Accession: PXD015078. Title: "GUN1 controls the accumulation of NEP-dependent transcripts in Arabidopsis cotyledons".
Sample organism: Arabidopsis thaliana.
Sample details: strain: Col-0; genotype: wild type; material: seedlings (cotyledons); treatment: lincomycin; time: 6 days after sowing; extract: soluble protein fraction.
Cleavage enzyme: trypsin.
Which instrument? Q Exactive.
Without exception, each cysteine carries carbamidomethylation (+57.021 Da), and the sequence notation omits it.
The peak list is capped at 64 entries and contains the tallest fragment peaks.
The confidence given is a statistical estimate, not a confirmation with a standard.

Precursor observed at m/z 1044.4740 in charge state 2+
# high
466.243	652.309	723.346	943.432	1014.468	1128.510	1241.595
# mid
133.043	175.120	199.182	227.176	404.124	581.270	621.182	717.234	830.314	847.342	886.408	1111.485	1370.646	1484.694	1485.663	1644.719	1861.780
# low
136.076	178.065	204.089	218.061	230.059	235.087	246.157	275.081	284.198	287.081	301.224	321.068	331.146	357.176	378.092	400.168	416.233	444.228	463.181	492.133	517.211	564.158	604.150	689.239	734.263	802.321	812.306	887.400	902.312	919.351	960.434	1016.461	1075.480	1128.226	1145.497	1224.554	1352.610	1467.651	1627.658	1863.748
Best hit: LIGCCNELNAGYAADGYAR (prob. 99%)
Modified residues: only the fixed ones; Formula: C87H134N26O30S2; Monoisotopic mass: 2086.9201 Da; Mass error: +6.4 ppm; Explained intensity: 86%; Backbone bonds with an ion: 16 of 18; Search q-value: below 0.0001; Observed mass: 2086.933 Da; Order not fixed by the main ion series: G16-Y17
Fragment annotation: 133.043 is imm. C(cam) | 136.076 is imm. Y | 175.120 is y1 | 199.182 is a2 | 218.061 is int. GC | 227.176 is b2 | 246.157 is y2 | 275.081 is int. CN | 284.198 is b3 | 321.068 is int. CC | 331.146 is int. IGC | 357.176 is int. NEL | 378.092 is int. GCC | 404.124 is int. CNE | 416.233 is a4 | 444.228 is b4 | 466.243 is y4 | 492.133 is int. GCCN | 517.211 is int. CNEL | 564.158 is int. CCNE | 581.270 is y5 | 652.309 is y6 | 723.346 is y7 | 830.314 is b7-NH3 | 847.342 is b7 | 886.408 is y8 | 943.432 is y9 | 960.434 is b8 | 1014.468 is y10 | 1111.485 is y11-NH3 | 1128.510 is y11 | 1241.595 is y12 | 1370.646 is y13 | 1467.651 is y14-NH3 | 1484.694 is y14 | 1644.719 is y15 | 1861.780 is y17